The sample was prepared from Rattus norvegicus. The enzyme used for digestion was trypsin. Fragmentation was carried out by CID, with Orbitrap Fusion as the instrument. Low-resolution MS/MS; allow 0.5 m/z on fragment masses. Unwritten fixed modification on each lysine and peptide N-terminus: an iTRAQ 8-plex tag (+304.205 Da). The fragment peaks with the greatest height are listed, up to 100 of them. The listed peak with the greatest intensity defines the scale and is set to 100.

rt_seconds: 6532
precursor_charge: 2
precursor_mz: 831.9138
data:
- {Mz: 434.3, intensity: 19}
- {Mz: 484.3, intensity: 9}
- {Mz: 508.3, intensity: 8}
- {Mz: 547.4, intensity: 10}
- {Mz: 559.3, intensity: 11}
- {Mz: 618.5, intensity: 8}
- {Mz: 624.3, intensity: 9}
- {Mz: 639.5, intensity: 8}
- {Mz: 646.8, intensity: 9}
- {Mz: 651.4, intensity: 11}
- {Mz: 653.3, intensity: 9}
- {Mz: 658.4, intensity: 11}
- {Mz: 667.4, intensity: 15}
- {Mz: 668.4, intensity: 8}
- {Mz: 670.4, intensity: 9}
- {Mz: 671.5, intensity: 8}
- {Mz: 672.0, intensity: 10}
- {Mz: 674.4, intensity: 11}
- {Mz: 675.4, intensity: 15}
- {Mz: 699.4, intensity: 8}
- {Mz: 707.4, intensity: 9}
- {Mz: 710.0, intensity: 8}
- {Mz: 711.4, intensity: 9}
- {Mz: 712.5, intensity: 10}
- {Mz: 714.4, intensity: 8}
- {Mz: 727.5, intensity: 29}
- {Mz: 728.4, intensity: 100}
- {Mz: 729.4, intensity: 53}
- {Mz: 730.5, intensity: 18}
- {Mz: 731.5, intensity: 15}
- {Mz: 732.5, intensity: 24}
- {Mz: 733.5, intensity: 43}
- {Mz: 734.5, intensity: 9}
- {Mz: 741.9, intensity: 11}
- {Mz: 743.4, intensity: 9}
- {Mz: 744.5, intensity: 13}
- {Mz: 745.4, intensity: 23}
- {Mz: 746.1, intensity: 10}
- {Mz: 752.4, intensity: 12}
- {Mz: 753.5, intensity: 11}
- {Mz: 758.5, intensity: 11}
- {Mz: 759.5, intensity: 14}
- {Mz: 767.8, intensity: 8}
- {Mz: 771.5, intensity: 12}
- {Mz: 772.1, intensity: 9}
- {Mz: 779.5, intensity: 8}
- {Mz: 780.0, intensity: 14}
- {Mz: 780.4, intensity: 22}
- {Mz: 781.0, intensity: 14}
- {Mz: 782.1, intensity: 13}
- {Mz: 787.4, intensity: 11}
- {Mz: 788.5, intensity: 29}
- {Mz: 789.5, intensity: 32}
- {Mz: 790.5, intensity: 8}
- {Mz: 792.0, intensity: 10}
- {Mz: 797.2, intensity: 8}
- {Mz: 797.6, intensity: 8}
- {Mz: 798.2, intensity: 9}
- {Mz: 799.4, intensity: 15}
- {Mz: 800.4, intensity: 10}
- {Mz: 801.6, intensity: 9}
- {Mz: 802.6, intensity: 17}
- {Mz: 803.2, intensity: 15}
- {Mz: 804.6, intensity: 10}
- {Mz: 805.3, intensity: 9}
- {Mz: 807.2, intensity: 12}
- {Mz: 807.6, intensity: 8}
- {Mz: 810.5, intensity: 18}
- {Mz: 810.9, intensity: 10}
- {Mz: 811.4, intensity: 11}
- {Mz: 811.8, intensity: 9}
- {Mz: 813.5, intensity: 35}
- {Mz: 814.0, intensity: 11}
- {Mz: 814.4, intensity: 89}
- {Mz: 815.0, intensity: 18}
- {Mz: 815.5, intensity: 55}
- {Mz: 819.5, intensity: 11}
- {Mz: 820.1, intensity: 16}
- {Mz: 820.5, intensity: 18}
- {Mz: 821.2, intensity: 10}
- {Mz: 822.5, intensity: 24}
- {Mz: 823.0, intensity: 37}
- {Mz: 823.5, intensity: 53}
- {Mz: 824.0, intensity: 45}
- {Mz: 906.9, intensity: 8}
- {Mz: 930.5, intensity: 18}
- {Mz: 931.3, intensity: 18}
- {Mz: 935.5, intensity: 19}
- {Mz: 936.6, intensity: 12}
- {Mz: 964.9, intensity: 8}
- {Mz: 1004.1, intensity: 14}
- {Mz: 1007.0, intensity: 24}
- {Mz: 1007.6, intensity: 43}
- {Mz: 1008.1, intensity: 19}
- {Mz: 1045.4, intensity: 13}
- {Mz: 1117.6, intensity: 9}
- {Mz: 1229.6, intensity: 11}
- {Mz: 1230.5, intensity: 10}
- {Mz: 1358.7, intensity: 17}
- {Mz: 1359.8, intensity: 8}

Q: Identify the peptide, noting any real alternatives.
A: ELADSDFASTFR
Match confidence: 95%
Not ruled out: none close

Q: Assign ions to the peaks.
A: y6 at 728.4; y6+i at 729.4; b4 at 733.5; precursor-H2O^2 at 823.0; b6 at 935.5; b1 at 434.3; b5 at 820.5; y8 at 930.5; y9 at 1045.4; b6+i at 936.6; y11 at 1229.6; b2 at 547.4; y11+i at 1230.5; b4+i at 734.5; y6-NH3 at 711.4; b3 at 618.5

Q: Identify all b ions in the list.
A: b1, b2, b3, b4, b5 and b6.

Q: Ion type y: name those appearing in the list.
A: y6, y8, y9 and y11.